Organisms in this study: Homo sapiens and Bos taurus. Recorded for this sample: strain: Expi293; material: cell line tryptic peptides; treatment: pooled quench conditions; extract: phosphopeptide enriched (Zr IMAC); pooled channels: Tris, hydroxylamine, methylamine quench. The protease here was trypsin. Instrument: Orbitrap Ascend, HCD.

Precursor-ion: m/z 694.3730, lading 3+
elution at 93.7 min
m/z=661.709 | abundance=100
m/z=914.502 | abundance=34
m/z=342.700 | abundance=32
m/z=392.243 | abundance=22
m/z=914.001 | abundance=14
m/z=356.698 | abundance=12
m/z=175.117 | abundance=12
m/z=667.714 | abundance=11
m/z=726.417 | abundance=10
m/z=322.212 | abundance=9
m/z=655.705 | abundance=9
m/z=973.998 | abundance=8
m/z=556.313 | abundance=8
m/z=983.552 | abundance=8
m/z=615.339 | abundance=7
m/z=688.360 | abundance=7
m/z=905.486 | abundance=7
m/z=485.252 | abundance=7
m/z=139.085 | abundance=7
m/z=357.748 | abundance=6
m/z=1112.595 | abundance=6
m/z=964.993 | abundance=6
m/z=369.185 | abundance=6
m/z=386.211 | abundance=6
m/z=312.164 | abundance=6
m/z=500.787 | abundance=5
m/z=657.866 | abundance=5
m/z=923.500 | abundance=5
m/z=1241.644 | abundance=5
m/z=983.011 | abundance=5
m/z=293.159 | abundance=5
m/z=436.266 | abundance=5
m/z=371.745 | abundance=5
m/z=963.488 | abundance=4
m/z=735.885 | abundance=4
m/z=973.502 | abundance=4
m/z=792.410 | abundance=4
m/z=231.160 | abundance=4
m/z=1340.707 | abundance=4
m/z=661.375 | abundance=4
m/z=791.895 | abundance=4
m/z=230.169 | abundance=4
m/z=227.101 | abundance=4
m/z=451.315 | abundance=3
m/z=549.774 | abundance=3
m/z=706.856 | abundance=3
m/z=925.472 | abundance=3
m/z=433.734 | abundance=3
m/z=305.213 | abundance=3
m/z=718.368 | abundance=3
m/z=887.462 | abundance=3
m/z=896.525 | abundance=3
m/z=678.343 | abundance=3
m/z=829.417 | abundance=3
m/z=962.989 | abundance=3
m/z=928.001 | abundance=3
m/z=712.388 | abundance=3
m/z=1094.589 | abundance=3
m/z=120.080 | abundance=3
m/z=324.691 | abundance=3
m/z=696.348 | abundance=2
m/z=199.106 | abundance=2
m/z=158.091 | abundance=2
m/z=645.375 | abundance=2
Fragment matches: 661.709 (parent-H3PO4+++), 175.117 (y1), 726.417 (y8), 322.212 (b3-H3PO4++), 556.313 (y6), 983.552 (y11), 688.360 (parent-H2O+++), 485.252 (b5++), 1112.595 (y12), 369.185 (y4-NH3), 386.211 (y4), 312.164 (y3-NH3), 500.787 (b6-H3PO4++), 657.866 (b10-H3PO4++), 1241.644 (y13), 436.266 (b5-H3PO4++), 371.745 (b4-H3PO4++), 231.160 (b1++), 1340.707 (y14), 791.895 (b12++), 549.774 (b6++), 706.856 (b10++), 925.472 (b15++), 305.213 (cleaved tag), 896.525 (y10), 678.343 (b9++), 1094.589 (y12-H2O), 158.091 (y1-NH3)
ID: (tmtpro)-RLS(ph)VEESGLGLGLGPGR
Confidence: almost certain, 99%
Competing matches: none in contention
Modified residues: a TMTpro tag on the N-terminus and phosphorylation on S3 | Monoisotopic mass: 2080.1003 Da | Error: -1.5 ppm | Explained intensity: 49% | Cleavages seen: 13 of 16 | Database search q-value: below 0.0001 | Protein: Ankyrin repeat domain-containing protein SOWAHA (SOWAHA, Q2M3V2) | Species: Homo sapiens | Residues the ladder does not order: L2-S3, G8-L9, G14-P15